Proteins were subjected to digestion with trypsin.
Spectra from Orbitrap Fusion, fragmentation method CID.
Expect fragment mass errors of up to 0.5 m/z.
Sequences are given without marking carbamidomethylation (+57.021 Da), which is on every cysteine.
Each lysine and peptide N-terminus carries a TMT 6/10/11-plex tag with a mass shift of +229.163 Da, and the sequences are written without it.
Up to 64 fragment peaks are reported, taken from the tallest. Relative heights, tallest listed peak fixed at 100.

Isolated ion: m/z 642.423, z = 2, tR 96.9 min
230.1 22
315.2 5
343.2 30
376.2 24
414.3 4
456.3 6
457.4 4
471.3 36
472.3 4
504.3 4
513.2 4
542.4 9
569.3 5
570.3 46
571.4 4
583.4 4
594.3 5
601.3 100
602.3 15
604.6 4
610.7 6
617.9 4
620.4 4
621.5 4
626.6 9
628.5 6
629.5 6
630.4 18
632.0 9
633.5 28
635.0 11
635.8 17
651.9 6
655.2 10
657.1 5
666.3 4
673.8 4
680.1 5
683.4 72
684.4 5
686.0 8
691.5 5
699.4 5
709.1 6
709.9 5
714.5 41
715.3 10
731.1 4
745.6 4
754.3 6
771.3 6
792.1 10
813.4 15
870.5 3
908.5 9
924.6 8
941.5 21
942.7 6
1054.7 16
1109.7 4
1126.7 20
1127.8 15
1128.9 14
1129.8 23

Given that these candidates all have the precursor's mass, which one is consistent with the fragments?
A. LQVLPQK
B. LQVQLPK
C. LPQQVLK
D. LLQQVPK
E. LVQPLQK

A, that is, LQVLPQK.

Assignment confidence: 99%
Assigned peaks: a1 315.2, b1 343.2, y1 376.2, b2 471.3, b2 M+1 472.3, y2 504.3, a3 542.4, b3 570.3, b3 M+1 571.4, y3 601.3, y3 M+1 602.3, precursor-H2O(2+) 633.5, b4-NH3 666.3, b4 683.4, b4 M+1 684.4, y4 714.5, y4 M+1 715.3, y5 813.4, b6 908.5, y6-NH3 924.6, y6 941.5, y6 M+1 942.7